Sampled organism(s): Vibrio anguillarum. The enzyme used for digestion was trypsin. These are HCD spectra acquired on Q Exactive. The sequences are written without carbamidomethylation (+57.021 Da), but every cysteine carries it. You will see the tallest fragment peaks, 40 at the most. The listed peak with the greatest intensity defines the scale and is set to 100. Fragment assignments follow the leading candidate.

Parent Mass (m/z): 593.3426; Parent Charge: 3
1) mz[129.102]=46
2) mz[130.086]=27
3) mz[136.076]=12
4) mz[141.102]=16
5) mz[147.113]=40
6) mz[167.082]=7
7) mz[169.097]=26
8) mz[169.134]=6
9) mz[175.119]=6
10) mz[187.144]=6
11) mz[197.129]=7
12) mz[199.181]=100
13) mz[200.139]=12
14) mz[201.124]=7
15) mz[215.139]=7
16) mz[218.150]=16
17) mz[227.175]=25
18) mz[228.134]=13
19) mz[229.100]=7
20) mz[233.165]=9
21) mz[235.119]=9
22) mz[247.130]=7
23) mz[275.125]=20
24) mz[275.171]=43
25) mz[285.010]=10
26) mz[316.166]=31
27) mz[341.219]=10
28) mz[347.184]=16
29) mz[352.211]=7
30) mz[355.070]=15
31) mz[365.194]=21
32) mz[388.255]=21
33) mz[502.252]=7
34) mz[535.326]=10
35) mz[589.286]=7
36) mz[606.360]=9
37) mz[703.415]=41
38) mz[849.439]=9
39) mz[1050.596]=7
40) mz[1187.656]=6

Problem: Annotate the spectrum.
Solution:
- a2, 199.181
- y1-H2O, 129.102
- y3, 275.171
- y7, 703.415
- y1, 147.113
- int PAF, 316.166
- y1-NH3, 130.086
- int PA, 169.097
- b2, 227.175
- int NIH, 365.194
- y4, 388.255
- int HH, 275.125
- int PA-CO, 141.102
- y2, 218.150
- int IN, 228.134
- y2-H2O, 200.139
- b3, 341.219
- y5, 535.326
- y6, 606.360
- int NIHH, 502.252
- int HH-CO, 247.130
- y10, 1050.596
- y7++, 352.211
- y2-NH3, 201.124
- y11, 1187.656

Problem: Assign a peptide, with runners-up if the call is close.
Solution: IINIHHSFLPAFIGAK
Match probability: 0.99
Runners-up: none in contention

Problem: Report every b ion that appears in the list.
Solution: b2 and b3.